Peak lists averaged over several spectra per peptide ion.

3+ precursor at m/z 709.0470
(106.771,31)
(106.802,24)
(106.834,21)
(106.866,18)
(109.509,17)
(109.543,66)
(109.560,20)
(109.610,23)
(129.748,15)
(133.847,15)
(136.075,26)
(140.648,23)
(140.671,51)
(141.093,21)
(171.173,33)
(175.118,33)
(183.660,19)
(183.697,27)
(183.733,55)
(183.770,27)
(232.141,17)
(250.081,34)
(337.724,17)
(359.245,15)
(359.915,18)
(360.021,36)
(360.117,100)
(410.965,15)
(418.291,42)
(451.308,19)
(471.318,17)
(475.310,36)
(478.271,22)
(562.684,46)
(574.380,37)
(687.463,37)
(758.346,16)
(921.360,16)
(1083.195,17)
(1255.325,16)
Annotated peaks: 175.118 -> y1 +R; 232.141 -> y2 +G; 478.271 -> y4 +FV; 418.291 -> b1 +(+304.21)-I; 475.310 -> b2 +G; 574.380 -> b3 +V; 687.463 -> b4 +L
Proposed peptide: (+304.21)-IGVLIEVNC(+57.02)ETDFVGR (confidence 90%)
PTMs: an iTRAQ 8-plex tag on the N-terminus and carbamidomethylation on C9 | Formula: C86[13C]7H153N24[15N]O29S | Monoisotopic mass: 2124.1192 Da | Backbone bonds with an ion: 7 of 15 | Species: Arabidopsis thaliana | Residues whose order the peaks leave open: I5-D12, F13-V14

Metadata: Species sampled: Arabidopsis thaliana. Fragment ions were generated by HCD.